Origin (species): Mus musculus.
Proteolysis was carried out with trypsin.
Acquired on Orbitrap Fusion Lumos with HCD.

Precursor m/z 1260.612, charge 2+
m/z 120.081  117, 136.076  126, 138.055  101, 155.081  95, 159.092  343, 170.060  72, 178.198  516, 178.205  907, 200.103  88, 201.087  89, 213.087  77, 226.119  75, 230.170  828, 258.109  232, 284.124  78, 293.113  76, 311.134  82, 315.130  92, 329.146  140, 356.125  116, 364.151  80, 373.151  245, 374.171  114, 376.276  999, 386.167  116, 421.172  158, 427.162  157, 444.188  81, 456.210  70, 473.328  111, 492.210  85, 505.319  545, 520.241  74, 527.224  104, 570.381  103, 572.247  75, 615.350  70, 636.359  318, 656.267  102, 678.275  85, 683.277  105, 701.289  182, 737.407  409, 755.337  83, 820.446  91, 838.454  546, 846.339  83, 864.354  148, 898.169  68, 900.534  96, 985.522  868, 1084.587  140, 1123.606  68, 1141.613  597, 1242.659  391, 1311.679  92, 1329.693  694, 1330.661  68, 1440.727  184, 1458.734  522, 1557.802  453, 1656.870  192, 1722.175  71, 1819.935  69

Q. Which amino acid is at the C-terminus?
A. The residue is lysine (K).

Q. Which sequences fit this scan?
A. WGEAGAEYVVESTGVFTTMEK(tmt) [99%]

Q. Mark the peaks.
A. 120.08 (immonium F); 136.08 (immonium Y); 159.09 (immonium W); 200.10 (AGA internal); 201.09 (EA internal); 230.17 (intact tag); 258.11 (GEA internal); 293.11 (EY internal); 315.13 (GEAG internal); 329.15 (EAGA internal); 364.15 (AEY internal); 373.15 (b3); 376.28 (y1); 421.17 (GAEY internal); 444.19 (b4); 505.32 (y2); 572.25 (b6); 636.36 (y3); 683.28 (b7-H2O); 701.29 (b7); 737.41 (y4); 820.45 (y5-H2O); 838.45 (y5); 846.34 (b8-H2O); 864.35 (b8); 985.52 (y6); 1084.59 (y7); 1123.61 (y8-H2O); 1141.61 (y8); 1242.66 (y9); 1311.68 (y10-H2O); 1329.69 (y10); 1440.73 (y11-H2O); 1458.73 (y11); 1557.80 (y12); 1656.87 (y13); 1819.94 (y14)

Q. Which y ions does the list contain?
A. y1, y2, y3, y4, y5, y6, y7, y8, y9, y10, y11, y12, y13 and y14.

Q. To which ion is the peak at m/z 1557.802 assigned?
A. The peak at m/z 1557.802 belongs to y12, i.e. the last 12 residues (VESTGVFTTMEK), charge 1+.

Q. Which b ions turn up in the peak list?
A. b3, b4, b6, b7 and b8.